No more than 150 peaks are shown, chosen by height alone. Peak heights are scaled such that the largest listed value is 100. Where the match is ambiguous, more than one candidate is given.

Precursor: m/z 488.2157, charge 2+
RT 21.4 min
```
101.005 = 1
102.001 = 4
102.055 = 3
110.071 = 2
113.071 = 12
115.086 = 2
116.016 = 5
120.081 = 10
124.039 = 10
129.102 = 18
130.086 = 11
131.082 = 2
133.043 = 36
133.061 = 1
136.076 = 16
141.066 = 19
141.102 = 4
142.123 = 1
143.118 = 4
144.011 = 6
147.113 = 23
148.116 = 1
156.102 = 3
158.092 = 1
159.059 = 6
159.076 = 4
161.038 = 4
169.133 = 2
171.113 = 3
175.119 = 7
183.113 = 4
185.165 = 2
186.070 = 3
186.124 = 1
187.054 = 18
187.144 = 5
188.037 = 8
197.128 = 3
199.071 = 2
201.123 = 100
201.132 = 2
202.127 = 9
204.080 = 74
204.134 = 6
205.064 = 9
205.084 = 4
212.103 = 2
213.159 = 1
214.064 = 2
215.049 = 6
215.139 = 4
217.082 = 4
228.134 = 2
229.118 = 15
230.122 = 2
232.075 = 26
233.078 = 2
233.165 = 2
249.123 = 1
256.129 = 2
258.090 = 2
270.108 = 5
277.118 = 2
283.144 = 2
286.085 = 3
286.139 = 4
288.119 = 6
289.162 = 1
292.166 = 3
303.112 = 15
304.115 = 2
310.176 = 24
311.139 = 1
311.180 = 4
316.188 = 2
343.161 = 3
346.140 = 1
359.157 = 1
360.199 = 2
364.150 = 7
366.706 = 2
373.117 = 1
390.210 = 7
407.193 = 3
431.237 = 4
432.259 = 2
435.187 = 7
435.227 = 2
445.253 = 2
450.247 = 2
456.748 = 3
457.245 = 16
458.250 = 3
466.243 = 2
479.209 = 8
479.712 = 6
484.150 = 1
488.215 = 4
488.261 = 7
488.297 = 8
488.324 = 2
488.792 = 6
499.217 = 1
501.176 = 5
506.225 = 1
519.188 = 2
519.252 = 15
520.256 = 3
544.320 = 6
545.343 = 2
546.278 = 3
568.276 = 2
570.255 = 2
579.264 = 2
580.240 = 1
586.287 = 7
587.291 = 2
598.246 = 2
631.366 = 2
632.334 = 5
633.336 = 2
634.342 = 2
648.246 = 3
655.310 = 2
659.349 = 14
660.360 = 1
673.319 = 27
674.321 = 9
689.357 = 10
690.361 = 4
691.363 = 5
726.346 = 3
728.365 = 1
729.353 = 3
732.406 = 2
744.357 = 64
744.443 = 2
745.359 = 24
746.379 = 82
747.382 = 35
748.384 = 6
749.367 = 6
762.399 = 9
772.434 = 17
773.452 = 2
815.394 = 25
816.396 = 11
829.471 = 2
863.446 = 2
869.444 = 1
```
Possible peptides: {"C[+57.0215]AASEFYK": 0.99}
Modified residues: carbamidomethylation on C1
Calculated monoisotopic mass: 974.4168 Da
Explained intensity: 48%
Neutral mass: 974.417 Da
Peptide ends: one end was not made by the enzyme
Order not shown by the fragments: none
Ions assigned:
102.055	E immonium
120.081	F immonium
129.102	y1-18
130.086	y1-17
131.082	internal AS-28
133.043	a1
136.076	Y immonium
141.066	internal AS-18
147.113	y1
148.116	y1 isotope
159.076	internal AS
199.071	internal SE-18
204.080	a2
205.084	a2 isotope
214.064	b2-18
217.082	internal SE
232.075	b2
233.078	b2 isotope
249.123	internal EF-28
270.108	internal ASE-18
277.118	internal EF
283.144	internal FY-28
288.119	internal ASE
292.166	y2-18
303.112	b3
304.115	b3 isotope
310.176	y2
311.139	internal FY
311.180	y2 isotope
346.140	internal SEF-18
359.157	internal AASE
364.150	internal SEF
435.187	internal ASEF
457.245	y3
458.250	y3 isotope
479.209	p-18(2+)
479.712	p-18(2+) isotope
488.215	p(2+)
501.176	b5-18
519.188	b5
568.276	y4-18
586.287	y4
587.291	y4 isotope
648.246	b6-18
655.310	y5-18
673.319	y5
674.321	y5 isotope
726.346	y6-18
744.357	y6
745.359	y6 isotope
815.394	y7
816.396	y7 isotope

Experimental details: Proteins were proteolysed with trypsin. Recorded with HCD fragmentation (instrument: Orbitrap Exploris 480).